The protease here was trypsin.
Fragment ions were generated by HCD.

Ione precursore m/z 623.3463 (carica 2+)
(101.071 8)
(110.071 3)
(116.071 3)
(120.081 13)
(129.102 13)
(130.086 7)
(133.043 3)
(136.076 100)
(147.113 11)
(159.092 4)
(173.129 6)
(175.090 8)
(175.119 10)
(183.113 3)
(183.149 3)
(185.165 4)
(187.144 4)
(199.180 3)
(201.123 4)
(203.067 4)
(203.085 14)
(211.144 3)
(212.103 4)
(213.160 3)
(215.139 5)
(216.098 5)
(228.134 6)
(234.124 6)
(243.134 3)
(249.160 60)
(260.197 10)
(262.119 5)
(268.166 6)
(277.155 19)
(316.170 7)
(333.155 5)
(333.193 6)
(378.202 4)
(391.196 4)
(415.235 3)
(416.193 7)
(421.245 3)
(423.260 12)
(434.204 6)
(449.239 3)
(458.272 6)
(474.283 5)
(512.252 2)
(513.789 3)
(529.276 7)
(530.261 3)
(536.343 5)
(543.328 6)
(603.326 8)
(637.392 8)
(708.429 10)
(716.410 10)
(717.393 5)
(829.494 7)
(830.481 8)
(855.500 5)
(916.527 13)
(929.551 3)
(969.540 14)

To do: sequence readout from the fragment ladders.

A precursor at m/z 623.3463 with charge 2+ means a neutral mass of 1244.678 Da.

The y series is read from the C-terminus and starts from water plus a proton (19.018):
y1 147.113: +128.095 = K
y2 260.197: +113.084 = L/I
y3 423.260: +163.063 = Y
y4 536.343: +113.083 = L/I
y5 637.392: +101.049 = T
y6 708.429: +71.037 = A
y7 855.500: +147.071 = F
y8 969.540: +114.040 = N
What remains between the final y ion and the whole peptide (MH+)? 276.15 = a gap that fits L/I + Y (order open)

b ladder, read from the N-terminal end, beginning with a proton (1.007):
b2 277.155: +276.148 = a gap that fits L/I + Y (order open)
b3 391.196: +114.041 = N

These singly charged ions give only part of the sequence: [276.148]NFATLYLK. Mass does not tell L from I, so L stands for either.

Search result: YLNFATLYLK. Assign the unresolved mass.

YL weighs 276.147, for the gap of 276.148.
Calculated mass 1244.681 Da; observed 1244.678 Da.

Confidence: 99%
Fragment ions:
- 120.08: Imm-F
- 129.10: y1-18
- 130.09: y1-17
- 136.08: Imm-Y
- 147.11: y1
- 187.14: int TL-28
- 215.14: int TL
- 228.13: int LN
- 234.12: int NF-28
- 249.16: a2
- 260.20: y2
- 262.12: int NF
- 277.16: b2
- 333.16: int NFA
- 378.20: int TLY
- 391.20: b3
- 423.26: y3
- 434.20: int NFAT
- 449.24: int ATLY
- 536.34: y4
- 637.39: y5
- 708.43: y6
- 855.50: y7
- 969.54: y8